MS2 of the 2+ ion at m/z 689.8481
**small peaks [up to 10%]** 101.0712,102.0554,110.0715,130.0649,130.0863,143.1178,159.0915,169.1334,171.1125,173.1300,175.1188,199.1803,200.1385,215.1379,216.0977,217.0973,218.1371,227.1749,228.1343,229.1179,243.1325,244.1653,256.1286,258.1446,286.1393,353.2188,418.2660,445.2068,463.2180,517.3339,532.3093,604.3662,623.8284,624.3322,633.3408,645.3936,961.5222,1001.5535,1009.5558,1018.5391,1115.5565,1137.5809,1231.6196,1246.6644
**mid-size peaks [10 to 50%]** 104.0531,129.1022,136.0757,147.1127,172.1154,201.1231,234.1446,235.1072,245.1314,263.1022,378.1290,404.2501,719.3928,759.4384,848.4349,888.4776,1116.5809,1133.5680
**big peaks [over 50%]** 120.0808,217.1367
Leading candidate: FDDLENLNSLAK, 0.99
Calculated monoisotopic mass: 1377.6776 Da
Error: +2.9 ppm
Protein match: InaD-like protein (PATJ, Q8NI35)
Protein positions: 970-981
Organism: Homo sapiens
Ion assignments:
- immonium E, 102.0554
- immonium F, 120.0808
- y(1)-H2O, 129.1022
- y(1)-NH3, 130.0863
- y(1), 147.1127
- y(2)-H2O, 200.1385
- y(2)-NH3, 201.1231
- a(2), 235.1072
- b(2), 263.1022
- b(3), 378.1290
- y(4), 418.2660
- y(5), 532.3093
- y(6), 645.3936
- y(7), 759.4384
- y(8), 888.4776
- y(9), 1001.5535
- y(10), 1116.5809
- y(11), 1231.6196

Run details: Organisms in this study: Homo sapiens and Mus musculus. Protein digestion was performed with trypsin. Mass spectrometer used: Q Exactive.